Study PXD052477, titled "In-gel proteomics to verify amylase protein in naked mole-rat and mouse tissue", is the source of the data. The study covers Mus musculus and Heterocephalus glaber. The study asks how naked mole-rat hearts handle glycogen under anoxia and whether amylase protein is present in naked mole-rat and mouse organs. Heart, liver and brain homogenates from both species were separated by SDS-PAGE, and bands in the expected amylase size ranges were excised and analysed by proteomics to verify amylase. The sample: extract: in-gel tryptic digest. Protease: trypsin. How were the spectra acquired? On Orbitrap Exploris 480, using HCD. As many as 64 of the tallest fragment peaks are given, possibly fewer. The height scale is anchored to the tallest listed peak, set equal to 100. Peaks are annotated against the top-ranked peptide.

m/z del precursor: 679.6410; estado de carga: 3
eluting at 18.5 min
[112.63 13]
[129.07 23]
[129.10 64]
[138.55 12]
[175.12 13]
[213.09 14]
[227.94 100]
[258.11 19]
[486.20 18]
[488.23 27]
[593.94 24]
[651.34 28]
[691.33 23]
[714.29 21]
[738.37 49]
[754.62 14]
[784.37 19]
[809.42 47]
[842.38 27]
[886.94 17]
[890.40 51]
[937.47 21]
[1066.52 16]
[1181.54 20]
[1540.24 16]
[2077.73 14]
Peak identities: y1 (175.12) | y6 (651.34) | y7 (738.37) | y8 (809.42) | y9 (937.47) | y10 (1066.52) | y11 (1181.54) | y13(2+) (691.33) | y15(2+) (784.37) | y17(2+) (890.40) | y17(3+) (593.94) | b2 (129.07) | b3 (258.11) | int(PD) (213.09)
Hits:
1. AGEPDGESLDEQASSSSSKR (secure, 99%)
Modifications: none; Error: +4.0 ppm; Bonds covered: 11 of 19; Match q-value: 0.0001; Order not fixed by the main ion series: A1-G2, P4-D5, G6-E7, S8-L9, S15-K19